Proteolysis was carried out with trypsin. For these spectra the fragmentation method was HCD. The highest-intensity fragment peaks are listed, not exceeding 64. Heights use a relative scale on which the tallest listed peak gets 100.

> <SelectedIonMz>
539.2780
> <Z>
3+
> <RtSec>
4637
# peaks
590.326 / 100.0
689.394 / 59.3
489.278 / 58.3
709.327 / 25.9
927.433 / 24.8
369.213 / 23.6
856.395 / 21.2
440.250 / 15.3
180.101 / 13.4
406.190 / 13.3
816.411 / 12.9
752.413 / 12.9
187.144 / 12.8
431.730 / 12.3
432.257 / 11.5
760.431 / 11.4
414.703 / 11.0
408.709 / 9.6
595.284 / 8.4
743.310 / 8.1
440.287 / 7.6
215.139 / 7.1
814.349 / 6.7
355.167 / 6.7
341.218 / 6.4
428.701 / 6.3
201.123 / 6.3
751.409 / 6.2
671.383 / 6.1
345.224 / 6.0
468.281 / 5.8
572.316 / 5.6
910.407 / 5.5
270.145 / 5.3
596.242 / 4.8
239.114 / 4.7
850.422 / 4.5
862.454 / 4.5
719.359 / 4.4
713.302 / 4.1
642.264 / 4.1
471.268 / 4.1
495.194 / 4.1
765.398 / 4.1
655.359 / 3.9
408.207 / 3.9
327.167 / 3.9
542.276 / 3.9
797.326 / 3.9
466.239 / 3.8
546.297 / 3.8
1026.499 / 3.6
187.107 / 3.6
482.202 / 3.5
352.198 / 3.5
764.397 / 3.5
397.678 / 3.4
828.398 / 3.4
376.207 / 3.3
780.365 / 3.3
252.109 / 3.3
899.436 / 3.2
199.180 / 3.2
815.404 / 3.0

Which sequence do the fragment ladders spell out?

The 3+ precursor ion, m/z 539.2780, has neutral mass 1614.812 Da.

Stepping through the y ions from the C-terminus, beginning from water plus a proton (19.018):
y(n) 345.224: +326.206 = a gap of unknown composition
y(n) 432.257: +87.033 = S
y(n) 489.278: +57.021 = G
y(n) 590.326: +101.048 = T
y(n) 689.394: +99.068 = V
y(n) 760.431: +71.037 = A
From the final y ion to the whole peptide (MH+): 855.39 = a gap of unknown composition

b series, read from the N-terminus, starting from a proton (1.007):
b2 215.139: +214.132 = possibly L/I + T
b3 352.198: +137.059 = H
b4 466.239: +114.041 = N
b5 595.284: +129.045 = E
b6 709.327: +114.043 = N
b7 856.395: +147.068 = F
b8 927.433: +71.038 = A
b9 1026.499: +99.066 = V

Partial sequence: <gap 214.132>HNENFAVTGS<gap 326.206>.

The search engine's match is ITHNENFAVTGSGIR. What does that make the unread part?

- IT: calculated 214.132, observed 214.132
- GIR: calculated 326.207, observed 326.206
Calculated mass 1614.811 Da; observed 1614.812 Da.

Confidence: high
What each peak is: 187.144 a2; 201.123 int VT; 215.139 b2; 239.114 int TH; 252.109 int HN; 345.224 y3; 352.198 b3; 355.167 b6++; 428.701 b7++; 432.257 y4; 466.239 b4; 471.268 y5-H2O; 482.202 int THNE; 489.278 y5; 495.194 int HNEN; 572.316 y6-H2O; 590.326 y6; 595.284 b5; 671.383 y7-H2O; 689.394 y7; 709.327 b6; 760.431 y8; 828.398 a7; 856.395 b7; 899.436 a8; 910.407 b8-NH3; 927.433 b8; 1026.499 b9